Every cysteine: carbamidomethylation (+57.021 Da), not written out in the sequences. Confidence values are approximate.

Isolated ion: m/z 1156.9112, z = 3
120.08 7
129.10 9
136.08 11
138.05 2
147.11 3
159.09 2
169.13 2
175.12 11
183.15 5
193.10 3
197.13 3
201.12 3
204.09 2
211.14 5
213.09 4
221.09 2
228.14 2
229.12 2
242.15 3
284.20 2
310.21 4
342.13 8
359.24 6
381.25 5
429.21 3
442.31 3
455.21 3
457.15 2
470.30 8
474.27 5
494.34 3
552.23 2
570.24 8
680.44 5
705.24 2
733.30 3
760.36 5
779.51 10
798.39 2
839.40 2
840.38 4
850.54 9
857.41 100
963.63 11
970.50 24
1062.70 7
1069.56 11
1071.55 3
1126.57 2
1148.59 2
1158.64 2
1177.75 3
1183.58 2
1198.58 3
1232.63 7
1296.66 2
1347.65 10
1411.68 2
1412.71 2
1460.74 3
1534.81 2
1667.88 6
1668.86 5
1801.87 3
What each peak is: y_8+ at 857.41; y_9+ at 970.50; imm Y at 136.08; y_1+ at 175.12; b_9+ at 963.63; y_10+ at 1069.56; y_12+ at 1347.65; b_7+ at 779.51; b_8+ at 850.54; b_4+ at 470.30; int(PDEID) at 570.24; int(PDE) at 342.13; b_10+ at 1062.70; y_11+ at 1232.63; y_3+ at 359.24; b_15+ at 1667.88; int(IP) at 211.14; int(IP-CO) at 183.15; b_6+ at 680.44; y_7+ at 760.36; y_4+ at 474.27; b_7-H2O++ at 381.25; int(PIV) at 310.21; int(DP) at 213.09; y_8-NH3+ at 840.38; int(PIVAI) at 494.34; int(LD-CO) at 201.12; y_13+ at 1460.74; a_4+ at 442.31; y_8++ at 429.21; y_16+ at 1801.87; int(PDEIDY) at 733.30; b_14-H2O+ at 1534.81; y_8-H2O+ at 839.40; int(LD) at 229.12; int(IVA) at 284.20
Putative peptide: KLDIPIVAIVDTNCDPDEIDYVIPGNDDAIR (confidence 0.99)
PTMs: only the fixed ones | Formula: C151H242N38O53S | Calculated monoisotopic mass: 3467.7130 Da | Mass error: -0.4 ppm | Intensity explained: 80% | Bonds covered: 17 of 30 | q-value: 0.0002 | Observed mass: 3467.712 Da

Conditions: The peptides result from digestion with trypsin. Setup: Q Exactive HF, HCD.